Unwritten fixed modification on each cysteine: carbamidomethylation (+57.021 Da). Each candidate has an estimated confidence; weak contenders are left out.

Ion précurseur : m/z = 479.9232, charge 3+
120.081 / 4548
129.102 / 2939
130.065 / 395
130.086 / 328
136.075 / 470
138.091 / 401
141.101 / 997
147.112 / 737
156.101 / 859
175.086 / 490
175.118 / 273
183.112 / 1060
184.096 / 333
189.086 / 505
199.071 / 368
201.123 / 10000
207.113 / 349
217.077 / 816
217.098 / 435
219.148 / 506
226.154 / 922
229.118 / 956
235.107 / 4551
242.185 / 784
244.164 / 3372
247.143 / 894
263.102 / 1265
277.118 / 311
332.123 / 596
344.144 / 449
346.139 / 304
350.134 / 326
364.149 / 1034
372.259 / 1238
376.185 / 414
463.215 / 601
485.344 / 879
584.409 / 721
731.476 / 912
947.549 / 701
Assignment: DLDFSEFVIKPK
Match probability: 99%
Next best: -
Calculated mass: 1436.7551 Da | Precursor mass error: -5.1 ppm | Matched intensity: 85% | Precursor neutral mass: 1436.748 Da
Annotation: 120.081 [F immonium]; 129.102 [y1-H2O]; 130.086 [y1-NH3]; 147.112 [y1]; 201.123 [a2]; 207.113 [int. FS-CO]; 217.098 [int. FS-H2O]; 219.148 [int. FV-CO]; 226.154 [y2-H2O]; 229.118 [b2]; 235.107 [int. FS]; 242.185 [int. IK]; 244.164 [y2]; 247.143 [int. FV]; 263.102 [int. DF]; 277.118 [int. EF]; 332.123 [int. DFS-H2O]; 344.144 [b3]; 346.139 [int. FSE-H2O]; 350.134 [int. DFS]; 364.149 [int. FSE]; 372.259 [y3]; 376.185 [int. LDF]; 463.215 [int. LDFS]; 485.344 [y4]; 584.409 [y5]; 731.476 [y6]; 947.549 [y8]

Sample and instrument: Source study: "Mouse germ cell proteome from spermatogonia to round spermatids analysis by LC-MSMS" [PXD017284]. Species: Mus musculus. The sample: material: male germ cells; fraction: fraction 3. Digested with trypsin. Acquisition details: instrument Q Exactive HF, fragmentation HCD.